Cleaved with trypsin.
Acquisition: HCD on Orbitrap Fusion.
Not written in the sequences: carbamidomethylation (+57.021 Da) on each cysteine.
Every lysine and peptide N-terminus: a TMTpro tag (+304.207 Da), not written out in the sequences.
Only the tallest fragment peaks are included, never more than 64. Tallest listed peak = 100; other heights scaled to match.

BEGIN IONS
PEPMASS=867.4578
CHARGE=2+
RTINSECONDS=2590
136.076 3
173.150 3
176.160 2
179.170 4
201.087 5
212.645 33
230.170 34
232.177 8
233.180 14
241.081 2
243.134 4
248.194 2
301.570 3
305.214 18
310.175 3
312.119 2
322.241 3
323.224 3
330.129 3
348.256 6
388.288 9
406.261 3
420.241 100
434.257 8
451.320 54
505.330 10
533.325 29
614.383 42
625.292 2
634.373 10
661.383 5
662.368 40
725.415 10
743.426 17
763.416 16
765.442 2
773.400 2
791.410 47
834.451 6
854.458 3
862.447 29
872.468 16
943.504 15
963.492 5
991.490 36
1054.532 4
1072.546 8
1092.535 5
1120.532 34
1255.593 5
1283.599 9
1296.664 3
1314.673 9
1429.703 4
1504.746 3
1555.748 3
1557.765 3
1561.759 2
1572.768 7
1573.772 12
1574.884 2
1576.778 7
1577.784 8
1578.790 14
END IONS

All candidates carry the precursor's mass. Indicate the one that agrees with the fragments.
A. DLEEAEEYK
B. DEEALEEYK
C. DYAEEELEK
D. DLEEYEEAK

Candidate A. Matching the b and y ions to the spectrum gives 15 for A, 10 for B, 4 for C and 9 for D.

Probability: 0.99
Assigned peaks:
- b1, 420.241
- y1, 451.320
- b4, 791.410
- y2, 614.383
- b3, 662.368
- b6, 991.490
- b7, 1120.532
- b5, 862.447
- b2, 533.325
- tag ion, 305.214
- y3, 743.426
- y4, 872.468
- a4, 763.416
- y5, 943.504
- a3, 634.373
- a2, 505.330
- y3-H2O, 725.415
- y8, 1314.673
- b8, 1283.599
- y6, 1072.546
- a5, 834.451
- a6, 963.492
- int. EA, 201.087
- a8, 1255.593
- a7, 1092.535
- y6-H2O, 1054.532
- int. LE, 243.134
- int. EEA, 330.129
- Y immonium, 136.076
- y4-H2O, 854.458
- y8-H2O, 1296.664
- int. EEA-H2O, 312.119
- b4-H2O, 773.400